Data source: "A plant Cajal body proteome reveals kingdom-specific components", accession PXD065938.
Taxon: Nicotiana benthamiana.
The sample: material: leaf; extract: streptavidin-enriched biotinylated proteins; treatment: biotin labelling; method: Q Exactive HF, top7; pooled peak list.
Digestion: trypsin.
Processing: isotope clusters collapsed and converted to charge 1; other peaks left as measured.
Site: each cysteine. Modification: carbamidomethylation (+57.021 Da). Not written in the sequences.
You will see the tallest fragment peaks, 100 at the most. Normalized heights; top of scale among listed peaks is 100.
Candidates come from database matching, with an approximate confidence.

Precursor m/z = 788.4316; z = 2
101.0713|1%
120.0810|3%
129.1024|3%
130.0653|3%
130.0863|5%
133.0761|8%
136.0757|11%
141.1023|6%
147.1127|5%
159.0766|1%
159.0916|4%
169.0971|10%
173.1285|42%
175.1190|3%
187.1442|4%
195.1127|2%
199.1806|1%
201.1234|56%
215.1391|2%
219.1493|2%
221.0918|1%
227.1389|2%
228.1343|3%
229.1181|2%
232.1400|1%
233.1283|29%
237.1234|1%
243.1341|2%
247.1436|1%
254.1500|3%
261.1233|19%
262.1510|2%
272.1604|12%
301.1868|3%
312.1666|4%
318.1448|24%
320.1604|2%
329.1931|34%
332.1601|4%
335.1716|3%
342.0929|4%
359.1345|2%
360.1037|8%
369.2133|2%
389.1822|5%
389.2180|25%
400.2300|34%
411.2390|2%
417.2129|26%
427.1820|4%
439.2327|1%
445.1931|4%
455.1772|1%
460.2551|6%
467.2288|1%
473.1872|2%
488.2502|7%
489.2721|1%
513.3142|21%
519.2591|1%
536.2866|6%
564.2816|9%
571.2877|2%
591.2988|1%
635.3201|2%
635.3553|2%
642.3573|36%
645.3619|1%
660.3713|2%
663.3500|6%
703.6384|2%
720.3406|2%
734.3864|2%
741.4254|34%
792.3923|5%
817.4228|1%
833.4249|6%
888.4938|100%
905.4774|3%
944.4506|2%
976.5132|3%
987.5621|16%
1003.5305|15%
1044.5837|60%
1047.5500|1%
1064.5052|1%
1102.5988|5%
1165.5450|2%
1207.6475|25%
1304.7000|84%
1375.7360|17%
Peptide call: SIAPYGVFVEIAPGR
ID confidence: secure
Monoisotopic mass: 1574.8457 Da
Error: +1.9 ppm
Share of listed intensity explained: 81%
Bond coverage: 13 of 14
Ions assigned: 120.0810 (imm F); 136.0757 (imm Y); 141.1023 (internal AP-CO); 169.0971 (internal AP); 173.1285 (a2); 175.1190 (y1); 201.1234 (b2); 215.1391 (internal EI-CO); 219.1493 (internal VF-CO); 221.0918 (internal YG); 229.1181 (internal VE); 232.1400 (y2); 233.1283 (internal PY-CO); 243.1341 (internal EI); 247.1436 (internal VF); 254.1500 (b3-H2O); 261.1233 (internal PY); 272.1604 (b3); 312.1666 (y3-NH3); 318.1448 (internal PYG); 320.1604 (internal YGV); 329.1931 (y3); 332.1601 (internal APY); 369.2133 (b4); 389.1822 (internal APYG); 400.2300 (y4); 417.2129 (internal PYGV); 467.2288 (internal YGVF); 489.2721 (internal FVEI); 513.3142 (y5); 564.2816 (internal PYGVF); 571.2877 (b6-H2O); 642.3573 (y6); 663.3500 (internal PYGVFV); 741.4254 (y7); 817.4228 (b8-H2O); 888.4938 (y8); 987.5621 (y9); 1044.5837 (y10); 1207.6475 (y11); 1304.7000 (y12); 1375.7360 (y13)